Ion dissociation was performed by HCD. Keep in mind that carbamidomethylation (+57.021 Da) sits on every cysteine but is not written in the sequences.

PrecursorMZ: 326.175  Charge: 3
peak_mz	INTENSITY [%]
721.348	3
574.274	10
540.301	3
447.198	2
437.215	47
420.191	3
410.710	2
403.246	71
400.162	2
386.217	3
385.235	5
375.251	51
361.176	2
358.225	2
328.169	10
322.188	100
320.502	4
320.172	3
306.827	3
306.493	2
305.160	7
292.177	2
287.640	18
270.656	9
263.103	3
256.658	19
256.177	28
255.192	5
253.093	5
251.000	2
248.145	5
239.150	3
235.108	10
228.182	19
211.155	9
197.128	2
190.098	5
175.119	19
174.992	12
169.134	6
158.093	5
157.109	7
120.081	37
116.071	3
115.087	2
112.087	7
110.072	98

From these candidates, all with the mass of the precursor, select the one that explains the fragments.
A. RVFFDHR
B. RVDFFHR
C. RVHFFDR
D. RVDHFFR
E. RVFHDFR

E.

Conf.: 99%
Peak assignments:
* 175.119 = y1
* 322.188 = y2
* 437.215 = y3
* 574.274 = y4
* 287.640 = y4++
* 721.348 = y5
* 361.176 = y5++
* 410.710 = y6++
* 256.177 = b2
* 403.246 = b3
* 540.301 = b4
* 270.656 = b4++
* 328.169 = b5++
* 157.109 = y1-H2O
* 158.093 = y1-NH3
* 305.160 = y2-NH3
* 420.191 = y3-NH3
* 239.150 = b2-NH3
* 120.081 = b2-NH3++
* 385.235 = b3-H2O
* 386.217 = b3-NH3
* 228.182 = a2
* 375.251 = a3
* 320.172 = precursor-H2O+++
* 320.502 = precursor-NH3+++
* 235.108 = internal-DF-CO
* 253.093 = internal-HD
* 263.103 = internal-DF
* 400.162 = internal-FHD
* 110.072 = imm. H
* 112.087 = imm. R-NH3